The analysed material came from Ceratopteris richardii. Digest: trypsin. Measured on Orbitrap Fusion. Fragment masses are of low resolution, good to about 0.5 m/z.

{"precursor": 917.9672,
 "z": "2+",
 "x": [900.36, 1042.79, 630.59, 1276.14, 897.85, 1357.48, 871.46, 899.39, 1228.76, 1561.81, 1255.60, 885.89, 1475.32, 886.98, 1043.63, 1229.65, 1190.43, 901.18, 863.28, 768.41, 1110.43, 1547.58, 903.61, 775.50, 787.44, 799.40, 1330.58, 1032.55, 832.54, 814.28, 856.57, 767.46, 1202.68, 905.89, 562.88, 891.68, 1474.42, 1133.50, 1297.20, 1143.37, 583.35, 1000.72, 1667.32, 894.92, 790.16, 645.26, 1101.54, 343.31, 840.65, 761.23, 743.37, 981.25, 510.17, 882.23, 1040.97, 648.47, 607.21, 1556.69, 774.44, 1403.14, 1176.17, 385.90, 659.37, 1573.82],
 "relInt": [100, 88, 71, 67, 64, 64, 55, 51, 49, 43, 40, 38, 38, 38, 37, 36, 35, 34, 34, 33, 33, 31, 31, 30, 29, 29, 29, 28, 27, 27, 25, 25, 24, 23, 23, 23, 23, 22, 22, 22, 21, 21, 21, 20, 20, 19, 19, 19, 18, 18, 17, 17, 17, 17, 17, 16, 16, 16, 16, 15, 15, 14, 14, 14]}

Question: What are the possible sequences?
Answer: LC[+57.0215]GFESVDALIDATVPK [high]

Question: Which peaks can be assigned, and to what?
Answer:
y10: 1042.79
y6: 630.59
y13: 1357.48
y12: 1228.76
y15: 1561.81
y10 iso1: 1043.63
y12 iso1: 1229.65
b7-18: 775.50
y8: 856.57
y3: 343.31
y7: 743.37
b5: 607.21
b15-18: 1573.82

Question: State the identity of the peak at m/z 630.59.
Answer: The signal at m/z 630.59 corresponds to y6, namely the last 6 residues (DATVPK), charge 1+.

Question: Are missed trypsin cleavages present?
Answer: No missed cleavages.

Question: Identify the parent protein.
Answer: Glycine cleavage system P protein (KP509_33G048300, A0A8T2QQG9), residues 90 to 106.